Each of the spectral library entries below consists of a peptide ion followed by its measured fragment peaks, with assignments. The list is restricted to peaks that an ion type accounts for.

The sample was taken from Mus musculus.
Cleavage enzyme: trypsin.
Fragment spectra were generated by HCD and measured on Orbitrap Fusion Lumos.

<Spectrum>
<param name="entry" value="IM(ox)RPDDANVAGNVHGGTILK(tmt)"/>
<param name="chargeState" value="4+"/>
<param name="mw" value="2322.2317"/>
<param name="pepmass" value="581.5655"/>
<mz>171.112 172.072 186.087 186.123 195.088 209.139 214.118 230.170 237.134 243.109 252.109 328.114 342.177 353.157 353.230 372.671 376.276 408.190 417.228 465.212 468.795 477.801 484.215 489.360 516.224 527.335 527.836 565.309 602.444 612.867 613.368 629.308 639.380 639.879 648.386 648.887 680.336 697.921 698.422 703.492 726.321 742.503 744.335 751.374 760.513 787.374 799.524 815.372 817.534 865.416 901.419 912.393 929.414 936.582 954.593</mz>
<intensity>3 5 3 6 8 2 3 15 4 16 3 3 5 2 6 10 59 5 5 7 8 34 5 51 2 2 2 6 17 10 13 7 4 5 15 19 32 3 3 10 3 2 32 12 28 3 7 28 100 35 5 3 46 3 30</intensity>
<assignment>"int(VA)" "int(GN)" "int(AN)" "int(NV-CO)" "int(HG)" "int(VH-CO)" "int(NV)" "cleaved tag" "int(VH)" "int(AGN)" "int(HGG)" "int(PDD)" "int(NVAG)" "int(HGGT)" "b3-CH4SO" "b6^2" "y1" "b7^2" "b3" "b8^2" "y7-H2O^2" "y7^2" "int(RPDD)" "y2" "int(M(ox)RPD)" "y8^2" "y8^2 M+1" "b5-CH4SO" "y3" "y10^2" "y10^2 M+1" "b5" "y11-H2O^2" "y11-H2O^2 M+1" "y11^2" "y11^2 M+1" "b6-CH4SO" "y12^2" "y12^2 M+1" "y4" "b6-H2O" "y5-H2O" "b6" "b7-CH4SO" "y5" "a7" "y6-H2O" "b7" "y6" "b8-CH4SO" "a8" "b8-NH3" "b8" "y7-H2O" "y7"</assignment>
</Spectrum>
Assignment confidence: 0.99

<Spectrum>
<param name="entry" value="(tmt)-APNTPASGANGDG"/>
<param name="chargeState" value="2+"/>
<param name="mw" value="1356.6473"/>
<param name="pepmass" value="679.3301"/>
<mz>144.077 145.061 169.097 172.071 173.056 186.087 191.066 198.087 212.103 216.098 230.077 230.170 243.108 273.212 287.098 295.140 301.207 313.150 330.140 362.130 384.188 473.164 484.307 512.302 585.355 595.339 613.350 753.445 781.440 840.476 850.459 868.472 925.493 968.534 996.529</mz>
<intensity>2 5 6 10 4 5 3 4 5 6 4 18 5 13 7 6 43 11 3 4 6 3 3 35 32 17 100 20 33 7 4 16 24 13 16</intensity>
<assignment>"int(NG-CO)" "int(SG)" "int(PA)" "int(NG)" "y2-H2O" "int(AN)" "y2" "int(NT-H2O)" "int(PN)" "int(NT)" "y3-H2O" "cleaved tag" "int(GAN)" "a1" "int(NGD)" "int(PNT-H2O)" "b1" "int(PNT)" "int(SGAN)" "y4" "int(NTPA)" "y6-NH3" "a3" "b3" "a4" "b4-H2O" "b4" "a6" "b6" "a7" "b7-H2O" "b7" "b8" "a9" "b9"</assignment>
</Spectrum>
Assignment confidence: 0.99

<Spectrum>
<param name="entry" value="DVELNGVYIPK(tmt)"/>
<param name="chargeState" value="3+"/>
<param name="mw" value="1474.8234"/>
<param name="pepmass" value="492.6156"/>
<mz>136.076 172.072 187.108 215.103 228.134 229.118 230.170 237.168 271.140 285.156 344.145 376.276 414.198 455.318 457.230 473.329 586.413 610.283 611.267 628.294 710.335 749.475</mz>
<intensity>19 2 20 6 2 1 10 16 4 3 8 28 2 1 2 100 3 2 3 8 1 2</intensity>
<assignment>"immonium Y" "int(NG)" "a2" "b2" "int(LN)" "int(VE)" "cleaved tag" "y2^2" "int(NGV)" "int(LNG)" "b3" "y1" "int(ELNG)" "y2-H2O" "b4" "y2" "y3" "b6-H2O" "b6-NH3" "b6" "b7-NH3" "y4"</assignment>
</Spectrum>
Assignment confidence: 0.99

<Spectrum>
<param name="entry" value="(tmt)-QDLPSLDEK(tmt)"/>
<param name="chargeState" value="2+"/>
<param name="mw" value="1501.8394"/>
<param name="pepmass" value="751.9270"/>
<mz>185.092 201.123 230.170 316.149 330.234 358.229 376.276 413.203 473.256 487.308 505.318 542.246 558.345 586.340 620.345 683.390 733.429 770.424 820.459 855.516 883.509 899.503 900.505 917.513 998.535 1030.597 1145.616</mz>
<intensity>3 2 60 2 11 14 28 3 100 5 30 2 9 25 12 2 4 3 4 2 3 2 3 31 8 10 2</intensity>
<assignment>"int(PS)" "int(SL)" "cleaved tag" "int(SLD)" "a1" "b1" "y1" "int(DLPS)" "b2" "y2-H2O" "y2" "int(PSLDE)" "a3" "b3" "y3" "b4" "y4" "b5" "y5" "a6" "b6" "y6-H2O" "y6-H2O M+1" "y6" "b7" "y7" "y8"</assignment>
</Spectrum>
Assignment confidence: 0.99

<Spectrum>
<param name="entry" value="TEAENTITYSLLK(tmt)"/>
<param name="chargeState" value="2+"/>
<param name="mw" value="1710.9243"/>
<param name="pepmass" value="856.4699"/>
<mz>136.076 173.092 183.076 187.144 197.128 198.087 201.087 203.103 213.087 215.139 216.098 226.082 230.170 231.097 237.123 244.093 265.118 284.124 302.135 311.172 312.119 315.130 327.130 329.182 330.130 334.140 345.141 352.150 359.249 376.276 403.183 413.167 416.178 431.178 489.360 527.210 528.193 545.221 602.444 628.257 629.241 646.268 671.465 689.476 834.528 852.539 935.576 953.586 1048.661 1066.671 1149.708 1167.719 1263.747 1264.736 1281.761</mz>
<intensity>4 4 4 2 2 8 13 20 4 4 11 4 31 39 4 5 4 6 18 3 4 7 10 2 3 6 3 4 2 76 3 3 5 7 59 5 2 3 32 9 2 4 4 66 3 51 8 100 3 31 2 12 2 2 9</intensity>
<assignment>"immonium Y" "int(EA-CO)" "int(EA-H2O)" "int(TI-CO)" "int(TI-H2O)" "int(NT-H2O)" "int(EA)" "a2" "b2-H2O" "int(TI)" "int(NT)" "int(EN-H2O)" "cleaved tag" "b2" "int(TY-CO)" "int(EN)" "int(TY)" "b3-H2O" "b3" "int(NTI-H2O)" "int(EAE-H2O)" "int(AEN)" "int(ENT-H2O)" "int(NTI)" "int(EAE)" "int(TYS-H2O)" "int(ENT)" "int(TYS)" "y1-NH3" "y1" "a4" "b4-H2O" "int(AENT)" "b4" "y2" "b5-H2O" "b5-NH3" "b5" "y3" "b6-H2O" "b6-NH3" "b6" "y4-H2O" "y4" "y5-H2O" "y5" "y6-H2O" "y6" "y7-H2O" "y7" "y8-H2O" "y8" "y9-H2O" "y9-NH3" "y9"</assignment>
</Spectrum>
Assignment confidence: 0.99

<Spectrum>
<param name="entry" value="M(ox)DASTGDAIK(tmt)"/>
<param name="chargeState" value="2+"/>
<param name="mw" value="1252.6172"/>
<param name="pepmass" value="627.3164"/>
<mz>159.076 171.076 187.071 189.087 199.071 230.170 235.075 245.059 256.093 263.070 270.108 274.104 306.111 316.096 334.107 345.141 357.141 359.249 361.135 376.276 393.143 403.128 421.139 489.360 504.175 560.397 657.412 675.424 714.434 732.445 815.482 833.493 902.514 920.525 973.553 991.562 1106.588</mz>
<intensity>4 3 2 2 21 25 4 11 5 92 29 7 2 8 64 4 5 2 3 100 2 9 4 50 1 90 2 29 3 82 5 61 9 65 3 21 7</intensity>
<assignment>"int(AS)" "int(ST-H2O)" "int(DA)" "int(ST)" "b2-CH4SO" "cleaved tag" "a2" "b2-H2O" "int(DAS-H2O)" "b2" "b3-CH4SO" "int(DAS)" "a3" "b3-H2O" "b3" "int(TGDA)" "b4-CH4SO" "y1-NH3" "int(STGD)" "y1" "a4" "b4-H2O" "b4" "y2" "b5-H2O" "y3" "y4-H2O" "y4" "y5-H2O" "y5" "y6-H2O" "y6" "y7-H2O" "y7" "y8-H2O" "y8" "y9"</assignment>
</Spectrum>
Assignment confidence: 0.99